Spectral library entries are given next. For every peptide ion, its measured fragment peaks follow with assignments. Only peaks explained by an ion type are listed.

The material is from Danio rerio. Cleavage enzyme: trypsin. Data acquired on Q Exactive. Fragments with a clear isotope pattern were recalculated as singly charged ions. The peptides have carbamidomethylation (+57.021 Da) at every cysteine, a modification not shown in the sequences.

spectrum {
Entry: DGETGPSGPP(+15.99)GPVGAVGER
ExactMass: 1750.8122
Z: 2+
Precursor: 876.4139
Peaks
102.055|2% imm E, 127.087|3% internal GP-CO, 155.081|3% internal GP
173.055|2% b2, 175.119|8% y1, 185.092|3% internal PS
187.070|1% internal GE, 224.102|4% internal GPS-H2O, 242.113|3% internal GPS
270.109|3% internal GET-H2O, 288.118|2% internal GET, 302.098|4% b3
325.149|2% internal GPP(+15.99)G, 339.166|2% internal PSGP, 361.182|12% y3
403.145|3% b4, 442.156|4% b5-H2O, 460.164|3% b5
460.251|4% y4, 464.247|1% internal PP(+15.99)GPV, 531.283|3% y5
588.309|12% y6, 626.238|3% b7-H2O, 637.831|2% y14-H2O²⁺
644.252|1% b7, 683.264|7% b8-H2O, 701.269|3% b8
784.432|10% y8, 841.456|3% y9, 867.403|3% parent-H2O²⁺
954.498|29% y10, 1051.552|100% y11, 1108.570|33% y12
1292.657|54% y14, 1349.678|24% y15, 1450.720|6% y16
}
Confidence: 90%